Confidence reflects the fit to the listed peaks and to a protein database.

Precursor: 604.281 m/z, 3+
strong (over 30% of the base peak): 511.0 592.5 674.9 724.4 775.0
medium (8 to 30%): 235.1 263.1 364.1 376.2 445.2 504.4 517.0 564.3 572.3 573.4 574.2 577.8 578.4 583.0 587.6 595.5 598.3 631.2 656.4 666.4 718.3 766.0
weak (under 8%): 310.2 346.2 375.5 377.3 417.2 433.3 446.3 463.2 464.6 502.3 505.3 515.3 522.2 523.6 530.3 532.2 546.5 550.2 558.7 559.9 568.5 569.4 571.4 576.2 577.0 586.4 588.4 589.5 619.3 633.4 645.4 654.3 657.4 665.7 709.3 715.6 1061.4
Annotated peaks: y1 +K[TMT6plex] (376.2) | y2 +Q (504.4) | y3 +D (619.3) | y7 2+ (530.3) | y9 2+ +AM (631.2) | y10 2+ +S (674.9) | y11 2+ +V (724.4) | y12 2+ +T (775.0) | y12 3+ (517.0) | b2 +DF (263.1) | b3 +T (364.1) | b4 +V (463.2) | b5 +S (550.2) | b10 (1061.4) | b12 2+ +MD (654.3) | b13 2+ +Q (718.3) | y12-H2O 2+ (766.0) | b3-H2O (346.2) | b5-H2O (532.2) | a2 (235.1) | b8 2+ or b4-H2O (445.2) | precursor-H2O 3+ (598.3) | y1 isotope (377.3) | y2 isotope (505.3)
Potential peptides:
#1 DFTVSAMHGDMDQK[TMT6plex], probability 0.99
Mods: a TMT 6/10/11-plex tag on K14
Formula: C73[13C]4H120N19[15N]O26S2
Monoisotopic mass: 1809.8229 Da
Explained intensity: 54%
Bonds covered: 9 of 13
Protein match: Eukaryotic initiation factor 4A-I (EIF4A1, P60842)
Position in protein: 296-309
Taxon: Homo sapiens
Observed mass: 1809.821 Da
Residues whose order the peaks leave open: D1-F2, A6-M7, H8-D10

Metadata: Organism: Homo sapiens. Conditions of this sample: run type: fraction series; strain: Jurkat; material: cells; health: T-cell acute lymphoblastic leukemia cell line; time: 4 hours; tmt channels: vehicle (DMSO) x3, ALV1 1 µM, ALV2 1 µM; fraction: 6. The digestion used trypsin. Instrument = Orbitrap Fusion Lumos; fragmentation = CID. Fragment tolerance: 0.5 m/z.